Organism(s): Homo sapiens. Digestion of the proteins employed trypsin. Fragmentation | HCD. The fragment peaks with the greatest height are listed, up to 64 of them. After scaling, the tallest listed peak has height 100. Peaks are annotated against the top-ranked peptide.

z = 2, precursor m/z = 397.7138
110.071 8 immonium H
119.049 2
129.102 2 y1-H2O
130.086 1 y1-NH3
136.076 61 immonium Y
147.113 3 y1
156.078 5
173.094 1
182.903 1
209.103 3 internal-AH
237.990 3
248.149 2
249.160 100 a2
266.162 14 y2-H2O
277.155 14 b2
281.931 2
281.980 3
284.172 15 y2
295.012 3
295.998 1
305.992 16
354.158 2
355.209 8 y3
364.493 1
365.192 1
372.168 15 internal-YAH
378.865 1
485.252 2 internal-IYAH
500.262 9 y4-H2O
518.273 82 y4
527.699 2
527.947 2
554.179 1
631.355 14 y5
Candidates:
#1 YIYAHK 99%
Modified residues: none; Molecular formula: C39H55N9O9; Calculated monoisotopic mass: 793.4123 Da; Share of listed intensity explained: 87%; Bond coverage: 5 of 5; From protein: RCC1 and BTB domain-containing protein 2 (RCBTB2, O95199); Protein's organism: Homo sapiens; Measured neutral mass: 793.413 Da; Residues whose order the peaks leave open: none